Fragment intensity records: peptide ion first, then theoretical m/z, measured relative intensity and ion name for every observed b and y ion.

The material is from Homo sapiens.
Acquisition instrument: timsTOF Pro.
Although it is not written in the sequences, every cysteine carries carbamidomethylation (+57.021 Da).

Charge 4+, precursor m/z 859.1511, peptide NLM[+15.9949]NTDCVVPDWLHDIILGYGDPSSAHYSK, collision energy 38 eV
[375.170, 55] "b3";
[397.208, 32] "y3";
[438.714, 100] "y8^2";
[496.228, 42] "y9^2";
[524.738, 7] "y10^2";
[534.267, 47] "y4";
[590.260, 32] "b5";
[605.304, 32] "y5";
[606.270, 53] "y11^2";
[634.781, 30] "y12^2";
[692.336, 31] "y6";
[705.287, 48] "b6";
[779.368, 29] "y7";
[865.318, 32] "b7";
[876.421, 45] "y8";
[930.450, 21] "y17^2";
[964.386, 42] "b8";
[970.438, 16] "b16^2";
[986.992, 44] "y18^2";
[991.448, 28] "y9";
[1048.469, 31] "y10";
[1063.455, 16] "b9";
[1080.031, 46] "y19^2";
[1083.522, 33] "b18^2";
[1112.032, 47] "b19^2";
[1160.507, 49] "b10";
[1186.071, 53] "y21^2";
[1211.533, 16] "y11";
[1235.605, 41] "y22^2";
[1268.554, 40] "y12";
[1381.638, 16] "y13";
[1450.665, 54] "b26^2"

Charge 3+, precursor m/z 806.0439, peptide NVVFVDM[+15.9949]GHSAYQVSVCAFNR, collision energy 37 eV
[214.119, 89] "b2";
[313.187, 78] "b3";
[436.230, 59] "y3";
[460.255, 52] "b4";
[507.267, 50] "y4";
[540.766, 47] "y9^2";
[559.324, 81] "b5";
[667.298, 47] "y5";
[674.351, 53] "b6";
[701.333, 73] "y12^2";
[766.366, 59] "y6";
[782.367, 9] "b14^2";
[798.373, 13] "y14^2";
[853.398, 84] "y7";
[871.891, 83] "y15^2";
[929.404, 40] "y16^2";
[952.467, 49] "y8";
[978.938, 47] "y17^2";
[1015.467, 32] "b9";
[1052.472, 91] "y18^2";
[1080.526, 11] "y9";
[1102.007, 56] "y19^2";
[1102.499, 100] "b10";
[1173.536, 10] "b11";
[1243.589, 41] "y10";
[1314.626, 34] "y11";
[1336.599, 35] "b12";
[1401.658, 47] "y12"

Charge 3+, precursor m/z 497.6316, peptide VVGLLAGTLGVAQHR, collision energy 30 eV
[256.166, 57] "b3";
[312.178, 32] "y2";
[369.250, 24] "b4";
[440.236, 22] "y3";
[482.334, 35] "b5";
[511.274, 100] "y4";
[561.823, 21] "y11^2";
[610.342, 25] "y5";
[618.365, 12] "y12^2";
[667.363, 50] "y6";
[780.448, 11] "y7";
[881.495, 26] "y8";
[938.517, 40] "y9";
[1009.554, 23] "y10"

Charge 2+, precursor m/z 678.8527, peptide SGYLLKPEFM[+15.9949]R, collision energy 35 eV
[308.124, 53] "b3";
[421.208, 56] "b4";
[469.223, 30] "y3";
[534.292, 51] "b5";
[598.265, 29] "y4";
[662.387, 36] "b6";
[695.318, 100] "y5";
[759.440, 21] "b7";
[823.413, 44] "y6";
[936.497, 7] "y7";
[1035.551, 14] "b9"

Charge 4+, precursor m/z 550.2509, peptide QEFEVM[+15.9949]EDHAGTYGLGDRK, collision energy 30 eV
[294.677, 30] "y5^2";
[303.214, 20] "y2";
[323.188, 38] "y6^2";
[404.719, 38] "y7^2";
[418.241, 29] "y3";
[475.262, 100] "y4";
[519.272, 37] "y10^2";
[534.219, 9] "b4";
[587.802, 29] "y11^2";
[588.346, 44] "y5";
[645.315, 89] "y12^2";
[645.368, 51] "y6";
[709.837, 34] "y13^2";
[783.354, 23] "y14^2";
[808.431, 23] "y7";
[832.888, 21] "y15^2";
[897.410, 11] "y16^2";
[909.479, 4] "y8";
[966.500, 31] "y9";
[1037.537, 16] "y10";
[1232.489, 4] "b10"